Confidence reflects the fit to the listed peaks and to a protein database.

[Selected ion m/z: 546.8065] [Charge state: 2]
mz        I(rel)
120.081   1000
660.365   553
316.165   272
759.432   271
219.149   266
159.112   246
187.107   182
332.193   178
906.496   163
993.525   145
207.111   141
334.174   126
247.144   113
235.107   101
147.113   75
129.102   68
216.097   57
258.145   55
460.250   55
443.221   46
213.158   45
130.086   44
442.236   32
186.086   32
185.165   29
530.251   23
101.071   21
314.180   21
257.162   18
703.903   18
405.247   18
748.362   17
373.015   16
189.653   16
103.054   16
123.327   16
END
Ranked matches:
* VSFVLSQGQK 55%
* VSFVVTQGQK 40%
Another sequence also explains some of the peaks.
Explained peaks, taking the likeliest candidate:
imm. F: 120.08
y6: 660.37
b3-H2O: 316.17
y7: 759.43
int. FV-CO: 219.15
a2: 159.11
b2: 187.11
y3: 332.19
y8: 906.50
y9: 993.53
int. SF-CO: 207.11
b3: 334.17
int. FV: 247.14
int. SF: 235.11
y1: 147.11
y1-H2O: 129.10
int. SQ: 216.10
y2-NH3: 258.15
y4: 460.25
y4-NH3: 443.22
int. VL: 213.16
y1-NH3: 130.09
y4-H2O: 442.24
int. QG: 186.09
int. VL-CO: 185.17
y5-NH3: 530.25
imm. Q: 101.07
y3-H2O: 314.18
y2-H2O: 257.16

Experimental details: The proteins were cleaved with trypsin. Acquisition was done on Q Exactive. Where isotope peaks gave a fragment's charge, it was converted to its singly charged m/z.